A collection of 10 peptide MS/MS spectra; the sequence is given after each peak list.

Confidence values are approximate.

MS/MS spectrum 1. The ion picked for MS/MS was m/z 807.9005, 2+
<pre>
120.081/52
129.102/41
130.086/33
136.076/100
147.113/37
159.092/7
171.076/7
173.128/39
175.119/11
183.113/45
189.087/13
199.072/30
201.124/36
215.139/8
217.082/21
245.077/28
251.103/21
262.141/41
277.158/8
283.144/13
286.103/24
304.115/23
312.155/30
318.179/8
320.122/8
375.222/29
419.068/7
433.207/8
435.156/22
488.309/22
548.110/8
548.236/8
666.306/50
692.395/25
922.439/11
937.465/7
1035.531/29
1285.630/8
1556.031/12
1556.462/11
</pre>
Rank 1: LSESYLDDGFILDK
Match confidence: secure, 99%
Also possible: none
Chemical formula: C73H111N15O26; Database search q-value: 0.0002
Peak identities: 147.113 = y1+, 262.141 = y2+, 375.222 = y3+, 488.309 = y4+, 692.395 = y6+, 922.439 = y8+, 1035.531 = y9+, 1285.630 = y11+, 201.124 = b2+, 129.102 = y1-H2O+, 130.086 = y1-NH3+, 183.113 = b2-H2O+, 312.155 = b3-H2O+, 173.128 = a2+, 189.087 = SE-CO internal, 199.072 = SE-H2O internal, 217.082 = SE internal, 251.103 = SY internal, 286.103 = SES-H2O internal, 304.115 = SES internal, 318.179 = GFI internal, 320.122 = DGF internal, 433.207 = DGFI internal, 120.081 = imm(F), 136.076 = imm(Y)

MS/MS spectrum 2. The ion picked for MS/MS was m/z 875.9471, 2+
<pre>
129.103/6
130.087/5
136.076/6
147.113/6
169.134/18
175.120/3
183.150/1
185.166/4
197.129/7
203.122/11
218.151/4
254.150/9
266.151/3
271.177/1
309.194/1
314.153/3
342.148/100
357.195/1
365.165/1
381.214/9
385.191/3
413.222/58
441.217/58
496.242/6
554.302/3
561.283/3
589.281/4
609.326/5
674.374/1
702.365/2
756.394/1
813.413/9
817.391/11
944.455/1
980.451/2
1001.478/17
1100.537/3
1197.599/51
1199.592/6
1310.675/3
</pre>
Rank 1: (-17.03)-QVMVIPVGMGFLDYAK
Match confidence: secure, 99%
Also possible: none
Chemical formula: C82H127N17O21S2; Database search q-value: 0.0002
Peak identities: 147.113 = y1+, 218.151 = y2+, 381.214 = y3+, 496.242 = y4+, 609.326 = y5+, 756.394 = y6+, 813.413 = y7+, 944.455 = y8+, 1001.478 = y9+, 1100.537 = y10+, 1197.599 = y11+, 1310.675 = y12+, 342.148 = b3+, 441.217 = b4+, 554.302 = b5+, 129.103 = y1-H2O+, 130.087 = y1-NH3+, 314.153 = a3+, 413.222 = a4+, 169.134 = PV-CO internal, 197.129 = PV internal, 254.150 = PVG internal, 385.191 = PVGM internal, 589.281 = PVGMGF internal, 136.076 = imm(Y)

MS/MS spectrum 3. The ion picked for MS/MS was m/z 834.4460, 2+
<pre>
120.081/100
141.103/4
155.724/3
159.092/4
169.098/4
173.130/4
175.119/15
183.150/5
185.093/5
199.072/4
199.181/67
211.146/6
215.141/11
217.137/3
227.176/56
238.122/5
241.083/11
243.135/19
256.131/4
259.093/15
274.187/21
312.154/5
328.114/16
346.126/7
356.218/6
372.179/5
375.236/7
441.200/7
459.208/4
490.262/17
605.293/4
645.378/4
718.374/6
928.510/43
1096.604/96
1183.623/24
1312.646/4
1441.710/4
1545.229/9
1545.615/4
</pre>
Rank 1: ILEESPAPLLDDVTR
Match confidence: secure, 99%
Also possible: none
Chemical formula: C73H122N18O26; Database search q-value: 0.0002
Peak identities: 175.119 = y1+, 375.236 = y3+, 490.262 = y4+, 605.293 = y5+, 718.374 = y6+, 928.510 = y8+, 1096.604 = y10+, 1183.623 = y11+, 1441.710 = y13+, 227.176 = b2+, 356.218 = b3+, 199.181 = a2+, 141.103 = PA-CO internal, 169.098 = PA internal, 183.150 = PL-CO internal, 185.093 = SP internal, 211.146 = PL internal, 215.141 = LE-CO internal, 241.083 = EE-H2O internal, 243.135 = LE internal, 256.131 = SPA internal, 259.093 = EE internal, 328.114 = EES-H2O internal, 346.126 = EES internal, 372.179 = LEE internal, 459.208 = LEES internal

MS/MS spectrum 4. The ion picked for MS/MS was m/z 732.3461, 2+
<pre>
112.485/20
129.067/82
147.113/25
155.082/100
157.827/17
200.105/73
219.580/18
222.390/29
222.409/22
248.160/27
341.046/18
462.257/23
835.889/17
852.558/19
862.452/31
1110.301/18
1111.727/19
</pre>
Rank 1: AGAEDSAATEVDVTK
Match confidence: probable, 90%
Also possible: none
Chemical formula: C59H98N16O27; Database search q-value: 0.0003
Peak identities: 147.113 = y1+, 248.160 = y2+, 462.257 = y4+, 862.452 = y8+, 129.067 = b2+, 200.105 = b3+

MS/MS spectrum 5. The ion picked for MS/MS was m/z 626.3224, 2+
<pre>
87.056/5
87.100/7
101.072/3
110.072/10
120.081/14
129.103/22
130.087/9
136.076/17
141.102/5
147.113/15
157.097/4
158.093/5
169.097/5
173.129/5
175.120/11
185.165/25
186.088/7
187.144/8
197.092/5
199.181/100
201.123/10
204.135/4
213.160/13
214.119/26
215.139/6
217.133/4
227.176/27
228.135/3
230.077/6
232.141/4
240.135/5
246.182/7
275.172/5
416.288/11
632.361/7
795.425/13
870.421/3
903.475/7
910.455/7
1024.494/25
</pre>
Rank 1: VGAGGDGKGYGSVK
Match confidence: probable, 90%
Also possible: none
Chemical formula: C53H86N16O19; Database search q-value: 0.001
Peak identities: 147.113 = y1+, 246.182 = y2+, 795.425 = y8+, 910.455 = y9+, 1024.494 = y11+, 157.097 = b2+, 228.135 = b3+, 130.087 = y1-NH3+, 129.103 = a2+, 186.088 = GAG internal, 230.077 = GGD internal, 136.076 = imm(Y)

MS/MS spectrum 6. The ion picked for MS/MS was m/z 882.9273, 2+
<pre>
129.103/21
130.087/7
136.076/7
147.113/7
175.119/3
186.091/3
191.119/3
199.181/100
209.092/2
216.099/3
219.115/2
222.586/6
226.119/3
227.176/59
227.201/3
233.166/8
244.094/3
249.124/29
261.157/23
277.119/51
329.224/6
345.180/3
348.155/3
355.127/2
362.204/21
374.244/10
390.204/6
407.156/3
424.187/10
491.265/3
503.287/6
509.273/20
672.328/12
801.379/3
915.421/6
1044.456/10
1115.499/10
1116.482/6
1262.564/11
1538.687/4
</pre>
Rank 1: LIFEFAENEYFTNK
Match confidence: secure, 99%
Also possible: none
Chemical formula: C84H117N17O25; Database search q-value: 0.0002
Peak identities: 147.113 = y1+, 261.157 = y2+, 362.204 = y3+, 509.273 = y4+, 672.328 = y5+, 801.379 = y6+, 915.421 = y7+, 1044.456 = y8+, 1115.499 = y9+, 1262.564 = y10+, 1538.687 = y12+, 227.176 = b2+, 374.244 = b3+, 503.287 = b4+, 129.103 = y1-H2O+, 130.087 = y1-NH3+, 345.180 = y3-NH3+, 491.265 = y4-H2O+, 199.181 = a2+, 191.119 = FA-CO internal, 216.099 = TN internal, 219.115 = FA internal, 244.094 = EN internal, 249.124 = FT internal, 277.119 = FE internal, 348.155 = EFA internal, 390.204 = IFE internal, 407.156 = NEY internal, 424.187 = FEF internal, 136.076 = imm(Y)

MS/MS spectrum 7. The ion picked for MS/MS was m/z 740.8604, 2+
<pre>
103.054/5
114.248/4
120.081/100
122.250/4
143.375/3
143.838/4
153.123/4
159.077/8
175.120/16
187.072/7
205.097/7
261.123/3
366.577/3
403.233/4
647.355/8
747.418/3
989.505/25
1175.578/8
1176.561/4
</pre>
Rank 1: ASFGEGGEVMLVER
Match confidence: probable, 90%
Also possible: none
Chemical formula: C63H101N17O22S; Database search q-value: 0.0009
Peak identities: 175.120 = y1+, 403.233 = y3+, 647.355 = y5+, 989.505 = y9+, 1175.578 = y11+, 159.077 = b2+, 187.072 = GE internal, 205.097 = FG internal, 120.081 = imm(F)

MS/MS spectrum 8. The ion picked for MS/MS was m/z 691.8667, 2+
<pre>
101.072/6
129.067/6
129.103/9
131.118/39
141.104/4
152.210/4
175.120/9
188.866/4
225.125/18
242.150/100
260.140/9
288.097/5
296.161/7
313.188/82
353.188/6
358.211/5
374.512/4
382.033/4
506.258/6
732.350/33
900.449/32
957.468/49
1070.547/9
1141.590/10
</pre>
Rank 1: LQALGPAPESNSAK
Match confidence: probable, 90%
Also possible: none
Chemical formula: C59H99N17O21; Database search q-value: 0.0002
Peak identities: 506.258 = y5+, 732.350 = y7+, 900.449 = y9+, 957.468 = y10+, 1070.547 = y11+, 1141.590 = y12+, 242.150 = b2+, 313.188 = b3+, 129.103 = y1-H2O+, 225.125 = b2-NH3+, 296.161 = b3-NH3+, 101.072 = imm(Q)

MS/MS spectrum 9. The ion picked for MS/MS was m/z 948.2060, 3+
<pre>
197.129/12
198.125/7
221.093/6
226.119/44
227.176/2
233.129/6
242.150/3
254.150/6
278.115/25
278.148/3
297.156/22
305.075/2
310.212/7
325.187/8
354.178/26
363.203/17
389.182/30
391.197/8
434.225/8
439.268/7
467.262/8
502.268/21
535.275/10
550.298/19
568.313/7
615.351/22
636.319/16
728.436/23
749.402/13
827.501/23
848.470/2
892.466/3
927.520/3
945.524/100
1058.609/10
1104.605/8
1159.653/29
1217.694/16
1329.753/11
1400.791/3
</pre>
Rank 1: GYGIPYQIILVPQAGITLPVLTTGTEK
Match confidence: secure, 98%
Also possible: none
Chemical formula: C133H216N30O38; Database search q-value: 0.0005
Peak identities: 434.225 = y4+, 535.275 = y5+, 636.319 = y6+, 749.402 = y7+, 848.470 = y8+, 945.524 = y9+, 1058.609 = y10+, 1159.653 = y11+, 1329.753 = y13+, 1400.791 = y14+, 221.093 = b2+, 278.115 = b3+, 391.197 = b4+, 892.466 = b8+, 1217.694 = b11+, 927.520 = y9-H2O+, 363.203 = a4+, 197.129 = VP internal, 198.125 = PQ-CO internal, 226.119 = PQ internal, 227.176 = II internal, 242.150 = QI internal, 297.156 = PQA internal, 310.212 = LVP internal, 325.187 = VPQ internal, 354.178 = PQAG internal, 389.182 = PYQ internal, 467.262 = PQAGI internal, 502.268 = IPYQ internal, 615.351 = PYQII internal, 728.436 = PYQIIL internal

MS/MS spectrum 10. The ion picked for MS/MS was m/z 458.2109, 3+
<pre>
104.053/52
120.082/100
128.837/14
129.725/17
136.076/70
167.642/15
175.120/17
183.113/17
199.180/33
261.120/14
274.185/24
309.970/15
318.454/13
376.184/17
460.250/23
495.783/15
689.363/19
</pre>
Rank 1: EVFYEMNGEVR
Match confidence: probable, 90%
Also possible: none
Chemical formula: C60H89N15O20S; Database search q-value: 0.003
Peak identities: 175.120 = y1+, 274.185 = y2+, 460.250 = y4+, 376.184 = b3+, 104.053 = imm(M), 120.082 = imm(F), 136.076 = imm(Y)

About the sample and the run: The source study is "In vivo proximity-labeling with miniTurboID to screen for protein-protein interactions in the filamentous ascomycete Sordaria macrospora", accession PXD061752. Organism of origin: Sordaria macrospora. Digestion of the proteins employed trypsin. Source instrument: Q Exactive HF. Fragments with a clear isotope pattern were recalculated as singly charged ions.